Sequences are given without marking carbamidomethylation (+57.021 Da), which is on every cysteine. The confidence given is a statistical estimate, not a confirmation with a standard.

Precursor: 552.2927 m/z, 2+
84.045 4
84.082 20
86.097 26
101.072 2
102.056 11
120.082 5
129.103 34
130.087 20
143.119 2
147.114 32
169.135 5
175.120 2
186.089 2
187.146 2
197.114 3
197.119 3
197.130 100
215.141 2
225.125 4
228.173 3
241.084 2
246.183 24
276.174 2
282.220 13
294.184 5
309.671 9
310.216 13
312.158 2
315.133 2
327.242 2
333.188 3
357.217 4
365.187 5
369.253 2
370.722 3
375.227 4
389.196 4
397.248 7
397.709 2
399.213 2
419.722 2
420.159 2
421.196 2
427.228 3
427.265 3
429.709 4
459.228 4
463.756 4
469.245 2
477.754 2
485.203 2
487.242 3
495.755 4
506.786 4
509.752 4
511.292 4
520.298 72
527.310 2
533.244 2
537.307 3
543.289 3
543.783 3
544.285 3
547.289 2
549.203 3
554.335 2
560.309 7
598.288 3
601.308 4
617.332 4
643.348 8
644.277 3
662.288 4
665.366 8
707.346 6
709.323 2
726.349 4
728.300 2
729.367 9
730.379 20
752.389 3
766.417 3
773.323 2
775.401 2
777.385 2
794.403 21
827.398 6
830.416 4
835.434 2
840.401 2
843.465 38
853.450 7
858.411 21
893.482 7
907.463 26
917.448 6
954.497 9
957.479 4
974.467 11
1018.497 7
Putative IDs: no confident match
Observed mass: 1102.571 Da

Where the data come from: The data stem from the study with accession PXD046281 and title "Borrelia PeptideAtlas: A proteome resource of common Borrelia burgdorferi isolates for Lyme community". Organism: Borreliella burgdorferi. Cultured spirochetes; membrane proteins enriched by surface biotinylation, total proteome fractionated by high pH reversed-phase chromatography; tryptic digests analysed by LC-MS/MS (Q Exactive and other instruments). Recorded for this sample: run type: fraction series; strain: B31-5A4; extract: total proteome, high pH reversed-phase fractionation; fraction: fraction 4.